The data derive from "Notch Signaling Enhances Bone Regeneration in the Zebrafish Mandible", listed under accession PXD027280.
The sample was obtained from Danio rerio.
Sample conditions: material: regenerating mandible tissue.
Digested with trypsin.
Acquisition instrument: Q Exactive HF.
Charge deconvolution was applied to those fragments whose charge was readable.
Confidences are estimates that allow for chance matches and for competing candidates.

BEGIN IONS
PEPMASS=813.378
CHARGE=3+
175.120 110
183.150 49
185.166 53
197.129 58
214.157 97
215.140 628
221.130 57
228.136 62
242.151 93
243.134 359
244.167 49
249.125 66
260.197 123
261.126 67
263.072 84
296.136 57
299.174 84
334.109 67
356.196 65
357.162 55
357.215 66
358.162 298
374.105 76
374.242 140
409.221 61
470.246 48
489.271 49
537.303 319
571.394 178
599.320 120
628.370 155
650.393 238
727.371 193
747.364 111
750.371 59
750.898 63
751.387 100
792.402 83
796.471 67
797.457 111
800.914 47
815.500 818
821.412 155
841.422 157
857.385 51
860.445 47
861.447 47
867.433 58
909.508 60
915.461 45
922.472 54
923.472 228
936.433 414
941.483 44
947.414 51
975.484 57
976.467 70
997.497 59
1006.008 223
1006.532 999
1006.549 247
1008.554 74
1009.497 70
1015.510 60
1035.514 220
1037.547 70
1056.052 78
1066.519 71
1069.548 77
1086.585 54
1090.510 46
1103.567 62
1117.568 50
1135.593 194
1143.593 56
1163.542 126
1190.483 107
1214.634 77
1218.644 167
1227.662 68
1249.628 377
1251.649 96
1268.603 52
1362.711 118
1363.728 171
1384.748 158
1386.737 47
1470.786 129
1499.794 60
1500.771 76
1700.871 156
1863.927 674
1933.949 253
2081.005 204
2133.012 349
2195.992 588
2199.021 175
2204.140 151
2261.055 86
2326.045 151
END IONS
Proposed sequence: IEDMAM(ox)MTHLNEPC(cam)VLYNLK [45%] / IEDMAMM(ox)THLNEPC(cam)VLYNLK [40%] / IEDM(ox)AMMTHLNEPC(cam)VLYNLK [10%]
Same sequence; the site is what is uncertain.
Precursor neutral mass: 2437.112 Da
Marked peaks for the leading candidate: y8 1006.532; a2 215.140; y18 2195.992; y10 1249.628; b2 243.134; y4 537.303; b3 358.162; y5 650.393; y17 2081.005; y9 1135.593; y3 374.242; y2 260.197; y11 1362.711; y19-64 2261.055; y13-17(2+) 792.402; y3-17 357.215; y12 1499.794; y16(2+) 975.484; int. PC(cam)V 357.162; y9-18 1117.568; int. PC(cam)VL 470.246; y13(2+) 800.914